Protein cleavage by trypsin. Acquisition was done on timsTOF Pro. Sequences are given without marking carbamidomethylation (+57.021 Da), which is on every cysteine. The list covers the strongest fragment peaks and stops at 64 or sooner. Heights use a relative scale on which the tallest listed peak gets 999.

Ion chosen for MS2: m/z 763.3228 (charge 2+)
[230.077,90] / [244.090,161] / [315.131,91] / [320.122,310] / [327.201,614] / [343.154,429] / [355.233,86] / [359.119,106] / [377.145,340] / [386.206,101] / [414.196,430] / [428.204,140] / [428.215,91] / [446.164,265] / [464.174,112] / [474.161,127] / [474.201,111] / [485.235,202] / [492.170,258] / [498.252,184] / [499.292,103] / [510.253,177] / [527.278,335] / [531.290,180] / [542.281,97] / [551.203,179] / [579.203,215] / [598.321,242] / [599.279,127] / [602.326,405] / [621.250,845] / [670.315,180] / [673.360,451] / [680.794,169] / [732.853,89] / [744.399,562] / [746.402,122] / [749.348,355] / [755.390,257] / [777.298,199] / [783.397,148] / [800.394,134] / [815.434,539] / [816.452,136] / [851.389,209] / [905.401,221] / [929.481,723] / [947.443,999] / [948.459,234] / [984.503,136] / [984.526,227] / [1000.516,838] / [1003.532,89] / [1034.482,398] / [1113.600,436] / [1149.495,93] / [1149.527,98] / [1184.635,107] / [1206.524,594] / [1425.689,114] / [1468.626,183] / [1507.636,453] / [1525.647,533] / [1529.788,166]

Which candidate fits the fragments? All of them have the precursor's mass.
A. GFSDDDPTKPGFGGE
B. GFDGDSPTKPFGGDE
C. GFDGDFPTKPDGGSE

Answer: B
b and y ions with a match: 1 for A, 14 for B and 7 for C.

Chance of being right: 99%
Peak assignments: y6 (621.250) | y7 (749.348) | y9 (947.443) | y10 (1034.482) | y11 (1149.495) | y14 (1468.626) | b3 (320.122) | b4 (377.145) | b5 (492.170) | b6 (579.203) | b8 (777.298) | b9 (905.401) | b11 (1149.527) | b12 (1206.524) | y4-H2O (359.119) | b5-H2O (474.161) | b14-H2O++ (680.794) | a5 (464.174) | precursor (1525.647) | int(GGD) (230.077) | int(PTK) (327.201)